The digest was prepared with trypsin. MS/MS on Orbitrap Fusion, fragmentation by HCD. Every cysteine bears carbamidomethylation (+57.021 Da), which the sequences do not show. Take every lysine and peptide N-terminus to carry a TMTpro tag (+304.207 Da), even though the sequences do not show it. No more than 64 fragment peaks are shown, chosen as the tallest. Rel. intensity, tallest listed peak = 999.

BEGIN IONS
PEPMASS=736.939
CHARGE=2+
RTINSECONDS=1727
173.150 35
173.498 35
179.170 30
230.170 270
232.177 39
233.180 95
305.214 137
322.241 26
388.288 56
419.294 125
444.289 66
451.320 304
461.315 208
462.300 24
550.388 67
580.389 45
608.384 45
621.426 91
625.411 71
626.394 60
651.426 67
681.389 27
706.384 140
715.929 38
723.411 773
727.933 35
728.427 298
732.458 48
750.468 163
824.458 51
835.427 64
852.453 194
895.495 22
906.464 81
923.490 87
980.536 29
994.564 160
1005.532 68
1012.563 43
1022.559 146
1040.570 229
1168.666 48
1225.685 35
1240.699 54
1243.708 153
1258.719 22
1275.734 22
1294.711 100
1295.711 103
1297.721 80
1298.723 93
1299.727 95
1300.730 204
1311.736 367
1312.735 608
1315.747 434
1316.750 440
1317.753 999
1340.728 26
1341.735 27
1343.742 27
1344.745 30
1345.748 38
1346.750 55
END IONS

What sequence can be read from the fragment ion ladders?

Converting the precursor at m/z 736.939 (2+) to neutral mass gives 1471.863 Da.

Start at 19.018 (water plus a proton) and follow the y series from the C-terminus:
y1 451.320: +432.302 = K(+304.21)
y2 550.388: +99.068 = V
y3 621.426: +71.038 = A
y4 750.468: +129.042 = E
y6 1012.563: +262.095 = a gap that could be D + F, or M + M
Remainder from the last y ion to MH+: 460.31 = R with the terminal +304.21

b ions, from the N-terminus, starting at a proton (1.007):
b1 461.315: +460.308 = R with the terminal +304.21
b2 608.384: +147.069 = F
b3 723.411: +115.027 = D
b4 852.453: +129.042 = E
b5 923.490: +71.037 = A
b6 1022.559: +99.069 = V
End of the b ladder to MH+ - H2O: 432.30 = K(+304.21)

The peptide matched here is RFDEAVK; its mass is calculated as 1471.864 Da.

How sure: very strong, 99%
Fragment annotation:
* 723.411 = b3
* 451.320 = y1
* 728.427 = parent-17^2
* 461.315 = b1
* 852.453 = b4
* 750.468 = y4
* 994.564 = a6
* 1022.559 = b6
* 706.384 = b3-17
* 305.214 = intact tag
* 621.426 = y3
* 923.490 = b5
* 906.464 = b5-17
* 1005.532 = b6-17
* 550.388 = y2
* 835.427 = b4-17
* 824.458 = a4
* 732.458 = y4-18
* 608.384 = b2
* 580.389 = a2
* 1012.563 = y6
* 727.933 = parent-18^2
* 895.495 = a5